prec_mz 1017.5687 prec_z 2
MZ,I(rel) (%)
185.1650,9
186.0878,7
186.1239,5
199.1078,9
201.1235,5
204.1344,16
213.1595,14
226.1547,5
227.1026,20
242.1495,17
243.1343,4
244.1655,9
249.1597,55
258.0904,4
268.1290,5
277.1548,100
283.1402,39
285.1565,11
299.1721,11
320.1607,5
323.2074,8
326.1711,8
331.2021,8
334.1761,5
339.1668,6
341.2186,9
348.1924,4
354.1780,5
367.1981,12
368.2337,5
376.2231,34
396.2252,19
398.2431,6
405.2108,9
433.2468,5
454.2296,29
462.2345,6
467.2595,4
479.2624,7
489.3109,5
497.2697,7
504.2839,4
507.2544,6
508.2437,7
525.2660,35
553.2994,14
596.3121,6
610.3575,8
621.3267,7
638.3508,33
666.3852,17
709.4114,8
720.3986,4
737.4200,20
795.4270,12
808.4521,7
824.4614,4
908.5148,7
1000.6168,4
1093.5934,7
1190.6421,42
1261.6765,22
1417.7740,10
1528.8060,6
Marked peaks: 277.1548 b2, 249.1597 a2, 1190.6421 y11, 283.1402 internal PGQ, 525.2660 internal PGQLE, 376.2231 b3, 638.3508 internal PGQLEL, 454.2296 y4, 1261.6765 y12, 396.2252 internal PGQL, 666.3852 y6, 242.1495 internal LQ, 204.1344 y2, 553.2994 y5, 213.1595 internal LV, 795.4270 y7, 367.1981 y3, 299.1721 internal LQG, 285.1565 internal QGV, 1417.7740 y14, 341.2186 internal VLQ, 185.1650 internal LV-CO, 1093.5934 y10, 186.0878 internal QG, 908.5148 y8, 398.2431 internal VLQG, 1528.8060 y15-NH3, 186.1239 y2-H2O, 354.1780 internal APGQ, 489.3109 b4, 243.1343 internal LE
Sequences that fit:
* YLVLQGVAPGQLELVSYGK 99%
Chemical formula: C95H152N22O27 | Intensity explained: 73% | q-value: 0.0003 | Residues whose order the peaks leave open: Y1-L2, G6-V7, G10-Q11, G18-K19

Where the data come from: Digest: trypsin. Tandem mass spectra were obtained on Q Exactive by means of HCD fragmentation.